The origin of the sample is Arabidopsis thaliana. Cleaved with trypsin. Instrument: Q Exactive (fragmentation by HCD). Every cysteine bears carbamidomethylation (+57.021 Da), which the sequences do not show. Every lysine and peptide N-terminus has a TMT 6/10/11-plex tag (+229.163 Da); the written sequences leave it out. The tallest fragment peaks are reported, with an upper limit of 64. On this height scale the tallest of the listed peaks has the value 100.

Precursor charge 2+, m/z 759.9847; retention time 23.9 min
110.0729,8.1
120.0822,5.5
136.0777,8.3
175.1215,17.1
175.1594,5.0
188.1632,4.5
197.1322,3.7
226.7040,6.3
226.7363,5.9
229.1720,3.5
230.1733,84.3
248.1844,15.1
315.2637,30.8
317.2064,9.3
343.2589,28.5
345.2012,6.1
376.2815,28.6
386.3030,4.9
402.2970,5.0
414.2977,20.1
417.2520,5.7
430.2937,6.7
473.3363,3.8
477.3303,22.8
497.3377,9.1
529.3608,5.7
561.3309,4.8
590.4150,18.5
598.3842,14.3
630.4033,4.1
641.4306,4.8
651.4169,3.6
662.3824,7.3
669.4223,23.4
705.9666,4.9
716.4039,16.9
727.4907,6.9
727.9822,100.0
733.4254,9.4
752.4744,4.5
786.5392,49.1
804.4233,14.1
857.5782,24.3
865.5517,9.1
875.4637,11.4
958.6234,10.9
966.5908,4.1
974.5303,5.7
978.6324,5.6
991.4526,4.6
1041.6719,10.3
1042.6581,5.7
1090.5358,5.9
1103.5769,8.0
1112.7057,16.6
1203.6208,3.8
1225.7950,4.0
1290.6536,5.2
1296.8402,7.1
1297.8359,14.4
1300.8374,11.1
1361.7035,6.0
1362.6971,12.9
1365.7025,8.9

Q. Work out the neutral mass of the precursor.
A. Neutral mass: 1517.955 Da; formula: (m/z − 1.00728) × 2.

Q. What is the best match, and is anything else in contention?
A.
1. IAM(ox)TAPVITK: 0.99

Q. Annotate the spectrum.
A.
230.17 → tag ion
315.26 → a1
343.26 → b1
376.28 → y1
386.30 → a2
414.30 → b2
477.33 → y2
497.34 → b3-CH4SO
561.33 → b3
590.42 → y3
598.38 → b4-CH4SO
662.38 → b4
669.42 → b5-CH4SO
727.98 → precursor-CH4SO 2+
733.43 → b5
786.54 → y5
857.58 → y6
865.55 → b7-CH4SO
958.62 → y7
978.63 → b8-CH4SO
1041.67 → y8-CH4SO
1042.66 → y8-CH4SO iso1
1112.71 → y9-CH4SO

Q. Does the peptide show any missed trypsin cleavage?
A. Missed sites: 0.